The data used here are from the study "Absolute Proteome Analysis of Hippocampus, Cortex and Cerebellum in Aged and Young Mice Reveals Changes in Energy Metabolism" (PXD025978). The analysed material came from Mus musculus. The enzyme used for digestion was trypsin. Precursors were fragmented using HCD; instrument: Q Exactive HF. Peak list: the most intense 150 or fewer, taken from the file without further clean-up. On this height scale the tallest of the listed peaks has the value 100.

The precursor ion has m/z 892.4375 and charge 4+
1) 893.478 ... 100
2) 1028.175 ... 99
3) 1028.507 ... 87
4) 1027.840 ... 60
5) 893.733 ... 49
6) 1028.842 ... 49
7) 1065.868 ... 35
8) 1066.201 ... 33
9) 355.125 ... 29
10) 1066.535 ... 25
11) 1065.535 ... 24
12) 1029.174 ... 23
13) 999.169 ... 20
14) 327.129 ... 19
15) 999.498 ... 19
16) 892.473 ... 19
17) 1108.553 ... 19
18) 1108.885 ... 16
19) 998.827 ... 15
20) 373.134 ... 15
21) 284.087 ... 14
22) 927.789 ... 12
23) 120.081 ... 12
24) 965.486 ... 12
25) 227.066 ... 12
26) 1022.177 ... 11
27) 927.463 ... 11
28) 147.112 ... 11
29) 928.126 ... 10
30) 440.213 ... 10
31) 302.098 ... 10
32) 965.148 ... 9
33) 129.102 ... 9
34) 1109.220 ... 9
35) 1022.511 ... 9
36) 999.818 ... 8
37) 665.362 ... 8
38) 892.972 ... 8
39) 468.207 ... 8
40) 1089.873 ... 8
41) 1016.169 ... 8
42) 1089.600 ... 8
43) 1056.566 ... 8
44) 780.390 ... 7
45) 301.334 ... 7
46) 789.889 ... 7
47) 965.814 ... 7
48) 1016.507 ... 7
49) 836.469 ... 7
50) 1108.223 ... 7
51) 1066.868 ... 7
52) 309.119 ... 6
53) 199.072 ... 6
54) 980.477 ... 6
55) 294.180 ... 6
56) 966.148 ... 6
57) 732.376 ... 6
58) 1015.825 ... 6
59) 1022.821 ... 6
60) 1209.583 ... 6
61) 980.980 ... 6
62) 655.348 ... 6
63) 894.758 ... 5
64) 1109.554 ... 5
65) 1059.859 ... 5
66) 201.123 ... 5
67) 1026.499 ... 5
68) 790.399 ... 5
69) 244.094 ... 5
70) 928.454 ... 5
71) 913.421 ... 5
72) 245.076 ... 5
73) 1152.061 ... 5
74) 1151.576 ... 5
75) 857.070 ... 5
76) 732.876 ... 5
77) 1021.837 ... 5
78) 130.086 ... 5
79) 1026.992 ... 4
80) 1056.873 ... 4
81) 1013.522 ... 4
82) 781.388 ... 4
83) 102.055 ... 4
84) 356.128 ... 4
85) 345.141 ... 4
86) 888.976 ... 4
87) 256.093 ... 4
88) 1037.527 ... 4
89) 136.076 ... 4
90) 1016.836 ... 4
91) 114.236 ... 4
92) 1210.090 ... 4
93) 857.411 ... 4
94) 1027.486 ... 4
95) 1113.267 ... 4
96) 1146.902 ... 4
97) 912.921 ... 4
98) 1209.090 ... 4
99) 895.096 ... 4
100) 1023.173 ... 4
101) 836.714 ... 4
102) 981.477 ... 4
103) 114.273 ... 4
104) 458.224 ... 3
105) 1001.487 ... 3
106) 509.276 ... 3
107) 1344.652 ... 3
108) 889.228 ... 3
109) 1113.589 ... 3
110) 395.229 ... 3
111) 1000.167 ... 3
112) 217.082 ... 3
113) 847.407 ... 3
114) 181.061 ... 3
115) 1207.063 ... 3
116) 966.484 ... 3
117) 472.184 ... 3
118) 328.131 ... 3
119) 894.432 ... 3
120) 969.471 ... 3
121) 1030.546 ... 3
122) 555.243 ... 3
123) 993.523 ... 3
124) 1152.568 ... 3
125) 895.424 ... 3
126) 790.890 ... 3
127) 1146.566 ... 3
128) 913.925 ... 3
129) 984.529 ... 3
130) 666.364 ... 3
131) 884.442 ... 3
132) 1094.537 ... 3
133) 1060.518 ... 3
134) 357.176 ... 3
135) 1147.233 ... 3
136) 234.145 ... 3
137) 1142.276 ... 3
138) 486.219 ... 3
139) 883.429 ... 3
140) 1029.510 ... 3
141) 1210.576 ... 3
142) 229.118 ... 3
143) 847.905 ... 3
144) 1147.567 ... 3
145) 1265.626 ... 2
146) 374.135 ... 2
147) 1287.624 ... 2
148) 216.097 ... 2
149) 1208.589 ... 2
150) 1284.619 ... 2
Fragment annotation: 147.112 = y1, 294.180 = y2, 395.229 = y3, 509.276 = y4, 665.362 = y6, 780.390 = y7, 732.376 = y13^2+, 789.889 = y14^2+, 847.407 = y15^2+, 912.921 = y16^2+, 969.471 = y17^2+, 1026.499 = y18^2+, 894.432 = y24^3+, 927.463 = y25^3+, 965.148 = y26^3+, 998.827 = y27^3+, 1027.840 = y28^3+, 1108.223 = y31^3+, 1146.566 = y32^3+, 245.076 = b2, 302.098 = b3, 373.134 = b4, 486.219 = b5, 129.102 = y1-18, 130.086 = y1-17, 227.066 = b2-18, 284.087 = b3-18, 355.125 = b4-18, 468.207 = b5-18, 555.243 = b6-18, 102.055 = a1, 217.082 = a2, 345.141 = a4, 458.224 = a5, 201.123 = internal IS, 216.097 = internal NT, 229.118 = internal DI, 244.094 = internal DGA, 357.176 = internal DGAI, 120.081 = imm. F, 356.128 = b4-18 13C, 374.135 = b4 13C, 666.364 = y6 13C, 732.876 = y13^2+ 13C, 781.388 = y7 13C, 847.905 = y15^2+ 13C, 913.421 = y16^2+ 13C, 913.925 = y16^2+ 13C2, 965.486 = y26^3+ 13C, 965.814 = y26^3+ 13C2, 966.148 = y26^3+ 13C3, 999.169 = y27^3+ 13C, 999.498 = y27^3+ 13C2, 1026.992 = y18^2+ 13C, 1027.486 = y18^2+ 13C2, 1028.175 = y28^3+ 13C, 1028.507 = y28^3+ 13C2, 1028.842 = y28^3+ 13C3, 1108.553 = y31^3+ 13C, 1108.885 = y31^3+ 13C2, 1109.220 = y31^3+ 13C3, 1146.902 = y32^3+ 13C, 1147.233 = y32^3+ 13C2, 1147.567 = y32^3+ 13C3
Matches:
  EDGAISTIVLRGSTDNLMDDIERAVDDGVNTFK (prob. 0.99)
Elemental formula: C149H244N42O57S; Precursor error: +0.1 ppm; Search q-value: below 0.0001; Order not shown by the fragments: L10-D15, I21-D26, G28-V29